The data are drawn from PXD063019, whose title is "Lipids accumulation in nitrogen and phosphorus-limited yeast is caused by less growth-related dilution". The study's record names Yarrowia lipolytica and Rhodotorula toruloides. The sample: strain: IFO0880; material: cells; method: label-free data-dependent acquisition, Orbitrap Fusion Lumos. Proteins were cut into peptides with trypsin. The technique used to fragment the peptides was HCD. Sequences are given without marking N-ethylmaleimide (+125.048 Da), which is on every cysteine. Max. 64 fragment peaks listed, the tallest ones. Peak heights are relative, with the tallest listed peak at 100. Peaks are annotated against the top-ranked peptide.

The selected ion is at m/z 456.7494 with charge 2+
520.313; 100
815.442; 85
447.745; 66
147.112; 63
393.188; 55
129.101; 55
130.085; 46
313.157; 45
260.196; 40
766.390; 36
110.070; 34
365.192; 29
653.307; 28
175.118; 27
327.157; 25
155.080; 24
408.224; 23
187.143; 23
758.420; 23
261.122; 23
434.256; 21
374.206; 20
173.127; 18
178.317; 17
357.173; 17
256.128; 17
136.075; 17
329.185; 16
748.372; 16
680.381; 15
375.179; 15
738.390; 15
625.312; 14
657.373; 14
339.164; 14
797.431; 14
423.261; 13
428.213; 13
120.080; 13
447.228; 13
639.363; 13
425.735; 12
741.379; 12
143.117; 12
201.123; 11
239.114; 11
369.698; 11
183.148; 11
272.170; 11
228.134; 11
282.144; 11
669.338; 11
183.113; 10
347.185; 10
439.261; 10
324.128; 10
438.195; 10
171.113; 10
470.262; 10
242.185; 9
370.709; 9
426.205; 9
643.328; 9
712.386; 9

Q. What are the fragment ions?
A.
y1 147.112
y2 260.196
y3 423.261
y4 520.313
y5 657.373
y5++ 329.185
y6 758.420
y7 815.442
y7++ 408.224
b2 155.080
b3 256.128
b4 393.188
b6 653.307
b6++ 327.157
b7 766.390
y1-H2O 129.101
y1-NH3 130.085
y2-H2O 242.185
y6-H2O++ 370.709
y7-H2O 797.431
b4-H2O 375.179
b7-H2O 748.372
a3 228.134
a4 365.192
a6 625.312
a7 738.390
p-H2O++ 447.745
internal TH 239.114
internal PY 261.122
internal PYL 374.206
H immonium 110.070
Y immonium 136.075

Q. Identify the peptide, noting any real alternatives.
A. PGTHPYLK, probability 99%